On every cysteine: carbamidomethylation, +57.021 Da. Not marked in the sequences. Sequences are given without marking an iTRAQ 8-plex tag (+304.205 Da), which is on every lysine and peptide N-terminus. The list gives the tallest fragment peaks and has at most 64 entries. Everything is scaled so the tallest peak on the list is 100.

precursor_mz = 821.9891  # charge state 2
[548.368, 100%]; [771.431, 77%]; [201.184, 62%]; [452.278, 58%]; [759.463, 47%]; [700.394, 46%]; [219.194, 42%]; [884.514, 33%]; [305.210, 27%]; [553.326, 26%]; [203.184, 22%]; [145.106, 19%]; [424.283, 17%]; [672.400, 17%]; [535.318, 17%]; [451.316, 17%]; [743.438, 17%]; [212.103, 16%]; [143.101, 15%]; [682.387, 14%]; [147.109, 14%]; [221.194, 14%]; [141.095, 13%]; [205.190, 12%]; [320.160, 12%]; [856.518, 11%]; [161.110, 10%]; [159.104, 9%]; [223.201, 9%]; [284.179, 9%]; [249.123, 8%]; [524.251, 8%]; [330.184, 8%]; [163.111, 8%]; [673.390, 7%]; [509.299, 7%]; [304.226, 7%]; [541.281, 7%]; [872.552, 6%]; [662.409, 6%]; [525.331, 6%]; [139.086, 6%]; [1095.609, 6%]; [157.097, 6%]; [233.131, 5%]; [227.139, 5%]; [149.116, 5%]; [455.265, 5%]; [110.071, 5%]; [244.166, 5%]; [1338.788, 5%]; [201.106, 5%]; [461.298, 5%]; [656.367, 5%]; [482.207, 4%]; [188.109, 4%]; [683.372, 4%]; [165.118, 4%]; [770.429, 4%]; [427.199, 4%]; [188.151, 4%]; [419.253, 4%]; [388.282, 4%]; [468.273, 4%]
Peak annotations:
y1 +K: 451.316
y2 +P: 548.368
y3 +N: 662.409
y4 +P: 759.463
y5 +L: 872.552
b1 +F: 452.278
b2 +T: 553.326
b3 +F: 700.394
b4 +A: 771.431
b5 +L: 884.514
b7 +PN: 1095.609
b2-H2O: 535.318
b3-H2O: 682.387
a1: 424.283
a2: 525.331
a3: 672.400
a4: 743.438
a5: 856.518
internal-PN: 212.103
internal-TF: 249.123
internal-TFA: 320.160
intact tag: 305.210
Candidates, best first:
#1 FTFALPNPK | confident
Formula: C65[13C]14H123N17[15N]2O18
Monoisotopic mass: 1641.9704 Da
Precursor mass error: -4.1 ppm
Matched intensity: 59%
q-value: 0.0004
Source protein: FAD-binding FR-type domain-containing protein (PTTT1_LOCUS34987, A0A8J9SAR5)
Measured neutral mass: 1641.964 Da
Order not shown by the fragments: none

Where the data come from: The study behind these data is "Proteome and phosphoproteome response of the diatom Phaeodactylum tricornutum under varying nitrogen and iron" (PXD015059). Sample organism: Phaeodactylum tricornutum. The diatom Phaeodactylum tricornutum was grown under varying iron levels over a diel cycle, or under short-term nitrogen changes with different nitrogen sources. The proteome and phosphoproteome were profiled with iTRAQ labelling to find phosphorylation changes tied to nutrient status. The sample: material: cells. The sample was digested using trypsin. Instrument for these spectra: LTQ Orbitrap Velos.